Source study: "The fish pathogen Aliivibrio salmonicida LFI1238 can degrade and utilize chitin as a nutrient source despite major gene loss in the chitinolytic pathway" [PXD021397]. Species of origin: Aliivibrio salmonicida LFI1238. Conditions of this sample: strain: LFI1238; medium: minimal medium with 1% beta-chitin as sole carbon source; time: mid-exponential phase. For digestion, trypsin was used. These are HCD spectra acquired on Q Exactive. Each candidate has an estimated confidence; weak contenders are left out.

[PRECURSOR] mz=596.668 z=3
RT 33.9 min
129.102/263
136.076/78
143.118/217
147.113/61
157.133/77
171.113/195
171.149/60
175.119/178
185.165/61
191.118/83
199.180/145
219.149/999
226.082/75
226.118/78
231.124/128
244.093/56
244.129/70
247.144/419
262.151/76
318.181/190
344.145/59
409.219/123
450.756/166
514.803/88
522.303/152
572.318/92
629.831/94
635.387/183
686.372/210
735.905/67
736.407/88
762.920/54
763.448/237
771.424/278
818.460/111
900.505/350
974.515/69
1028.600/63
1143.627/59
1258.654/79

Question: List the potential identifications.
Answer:
1. FVAVLDDKHQLLFSR: 99%

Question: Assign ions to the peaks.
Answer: 219.149 (a(2)), 247.144 (b(2)), 900.505 (y(7)), 771.424 (y(13)++), 763.448 (y(6)), 143.118 (int VA-CO), 686.372 (y(11)++), 171.113 (int VA), 318.181 (b(3)), 635.387 (y(5)), 175.119 (y(1)), 450.756 (y(7)++), 522.303 (y(4)), 409.219 (y(3)), 629.831 (y(10)++), 572.318 (y(9)++), 736.407 (y(12)++ M+1), 514.803 (y(8)++), 1258.654 (y(10)), 262.151 (y(2)), 244.129 (int DK), 735.905 (y(12)++), 1028.600 (y(8)), 344.145 (int LDD), 1143.627 (y(9))

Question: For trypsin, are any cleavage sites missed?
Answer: Count: 1. Location: after K8.

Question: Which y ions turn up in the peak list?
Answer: y1, y2, y3, y4, y5, y6, y7, y8, y9, y10, y11, y12 and y13.

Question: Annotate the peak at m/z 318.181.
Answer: Identity of m/z 318.181: b(3) - the first 3 residues (FVA), charge 1+.

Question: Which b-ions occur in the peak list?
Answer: b2 and b3.